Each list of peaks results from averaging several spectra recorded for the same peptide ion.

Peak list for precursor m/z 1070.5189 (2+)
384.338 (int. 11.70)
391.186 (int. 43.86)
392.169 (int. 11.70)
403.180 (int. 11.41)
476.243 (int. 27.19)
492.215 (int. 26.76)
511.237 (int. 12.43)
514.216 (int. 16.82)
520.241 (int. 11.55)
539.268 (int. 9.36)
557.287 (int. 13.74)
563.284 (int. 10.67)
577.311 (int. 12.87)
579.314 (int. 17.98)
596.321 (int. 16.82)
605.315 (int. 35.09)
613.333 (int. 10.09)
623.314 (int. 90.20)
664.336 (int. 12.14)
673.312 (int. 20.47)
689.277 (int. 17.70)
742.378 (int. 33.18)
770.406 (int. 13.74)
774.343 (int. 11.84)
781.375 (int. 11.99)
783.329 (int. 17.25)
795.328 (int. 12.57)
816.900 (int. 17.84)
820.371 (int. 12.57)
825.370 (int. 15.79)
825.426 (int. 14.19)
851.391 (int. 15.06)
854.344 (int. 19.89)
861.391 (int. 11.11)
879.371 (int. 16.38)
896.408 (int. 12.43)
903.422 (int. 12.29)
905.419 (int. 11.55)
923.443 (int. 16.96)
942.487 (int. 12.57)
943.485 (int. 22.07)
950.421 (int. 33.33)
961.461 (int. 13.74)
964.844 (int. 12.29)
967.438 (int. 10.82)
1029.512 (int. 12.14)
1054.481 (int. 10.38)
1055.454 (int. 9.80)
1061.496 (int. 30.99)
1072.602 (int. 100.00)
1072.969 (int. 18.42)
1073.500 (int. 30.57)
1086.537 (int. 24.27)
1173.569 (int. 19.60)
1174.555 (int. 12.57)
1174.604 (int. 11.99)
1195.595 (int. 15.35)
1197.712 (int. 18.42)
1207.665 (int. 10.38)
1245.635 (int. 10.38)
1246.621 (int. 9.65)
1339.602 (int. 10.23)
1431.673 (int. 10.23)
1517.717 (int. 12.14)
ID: FFNTISDAASGSSLHTITDR, 0.99
Modifications: none | Molecular formula: C92H142N26O33 | Calculated mass: 2139.0233 Da | Intensity explained: 41% | Backbone bonds with an ion: 11 of 19 | Order taken from the database: N3-I5, S6-D7, S13-L14, T16-I17, T18-R20
Assignments: 391.186 -> y3; 476.243 -> int FNTI; 492.215 -> b4-H2O; 605.315 -> y5; 623.314 -> b5; 742.378 -> y6; 825.370 -> b7; 879.371 -> b8-NH3; 896.408 -> b8; 923.443 -> y18++; 942.487 -> y8; 950.421 -> b9-NH3; 967.438 -> b9; 1029.512 -> y9; 1054.481 -> b10; 1061.496 -> p-H2O++; 1086.537 -> y10; 1173.569 -> y11; 1174.555 -> y11 iso1; 1517.717 -> y15

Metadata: The sample under study is from Zea mays. Fragmentation | CID.